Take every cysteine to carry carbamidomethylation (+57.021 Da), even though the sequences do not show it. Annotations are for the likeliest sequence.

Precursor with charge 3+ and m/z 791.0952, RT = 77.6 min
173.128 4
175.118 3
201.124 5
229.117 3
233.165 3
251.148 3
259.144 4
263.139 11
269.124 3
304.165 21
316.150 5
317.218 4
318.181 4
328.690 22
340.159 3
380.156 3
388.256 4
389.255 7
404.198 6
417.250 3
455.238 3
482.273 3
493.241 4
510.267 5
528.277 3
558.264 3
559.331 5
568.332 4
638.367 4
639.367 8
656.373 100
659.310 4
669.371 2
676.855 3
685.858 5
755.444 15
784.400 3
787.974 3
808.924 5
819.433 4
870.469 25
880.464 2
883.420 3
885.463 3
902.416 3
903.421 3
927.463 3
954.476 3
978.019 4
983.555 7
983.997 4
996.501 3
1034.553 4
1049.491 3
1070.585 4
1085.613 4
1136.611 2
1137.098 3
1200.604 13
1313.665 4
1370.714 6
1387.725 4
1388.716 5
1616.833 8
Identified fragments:
  317.22 y3 +GLK
  388.26 y4 +A
  656.37 y7 +PGN
  328.69 y7^2+
  755.44 y8 +V
  870.47 y9 +D
  983.56 y10 +L
  1070.59 y11 +S
  1387.73 y14 +TDT
  819.43 y16^2+ +HL
  978.02 y19^2+ +GFL
  1034.55 y20^2+ +L
  1136.61 y22^2+ +GF
  304.17 b3 +VGF
  417.25 b4 +L
  1085.61 b10
  1388.72 b13 +DTS
  1616.83 b15 +LD
  808.92 b15^2+
  1370.71 b13-H2O
  685.86 b13-H2O^2+
  984.00 b19-NH3^2+
  389.26 a4
  173.13 internal SL-CO
  201.12 internal SL
  229.12 internal LD
  251.15 internal LH
  269.12 internal PGN
  316.15 internal SLD
  318.18 internal GFL
  340.16 internal PGNA
  455.24 internal GFLH
  510.27 internal PGNAGL
Match: VGFLGFLHLTDTSLDVPGNAGLK - 0.99
PTMs: none | Theoretical neutral mass: 2370.2583 Da | Mass error: +2.3 ppm | Share of listed intensity explained: 71% | Bonds covered: 13 of 22 | Protein: Carboxylesterase type B domain-containing protein (PSYICH_LOCUS10710, A0A9P0D2I1) | Position in protein: 140-162 | Organism: Psylliodes chrysocephalus

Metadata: This one is from Psylliodes chrysocephalus. Sample details: material: whole body, adult females (pool of 4). Proteins were cut into peptides with trypsin. How were the spectra acquired? On Q Exactive, using HCD.